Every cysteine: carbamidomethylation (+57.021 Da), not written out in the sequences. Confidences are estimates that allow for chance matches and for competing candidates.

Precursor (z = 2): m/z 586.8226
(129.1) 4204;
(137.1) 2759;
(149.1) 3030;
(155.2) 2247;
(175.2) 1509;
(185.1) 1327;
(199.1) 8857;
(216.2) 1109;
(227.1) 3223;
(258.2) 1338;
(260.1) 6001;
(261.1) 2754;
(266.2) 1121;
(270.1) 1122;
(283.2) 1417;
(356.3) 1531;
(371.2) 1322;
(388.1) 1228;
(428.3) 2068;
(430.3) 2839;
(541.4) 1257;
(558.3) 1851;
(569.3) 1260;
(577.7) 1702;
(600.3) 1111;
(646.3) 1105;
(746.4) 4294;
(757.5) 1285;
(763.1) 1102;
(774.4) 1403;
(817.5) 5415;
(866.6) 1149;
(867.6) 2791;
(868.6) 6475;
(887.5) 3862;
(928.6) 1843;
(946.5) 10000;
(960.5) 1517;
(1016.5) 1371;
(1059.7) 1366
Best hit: LLEASTQFQK(+8.01)
Match probability: 99%
PTMs: a heavy SILAC label on K10
Formula: C46[13C]6H85N11[15N]2O17
Matched intensity: 47%
Organism: Homo sapiens
Neutral mass: 1171.631 Da
Ion assignments: 137.1 = y_1-H2O; 155.2 = y_1; 199.1 = a_2; 227.1 = b_2; 266.2 = y_2-NH3; 283.2 = y_2; 356.3 = b_3; 430.3 = y_3; 541.4 = y_4-NH3; 558.3 = y_4; 577.7 = prec-H2O 2+; 746.4 = y_6; 817.5 = y_7; 946.5 = y_8

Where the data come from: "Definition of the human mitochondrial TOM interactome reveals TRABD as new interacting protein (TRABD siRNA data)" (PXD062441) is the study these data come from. Source species: Homo sapiens. Experimental condition: strain: HEK293 Flp-In T-REx; material: whole cell lysate; medium: SILAC DMEM high glucose with 10% dialyzed FBS; time: 72 h after siRNA transfection; silac mix: TRABD siRNA versus non-targeting siRNA. The digest was prepared with trypsin. Spectra were recorded on Orbitrap Ascend using HCD fragmentation. The fragment scans are low resolution (about ±0.5 m/z).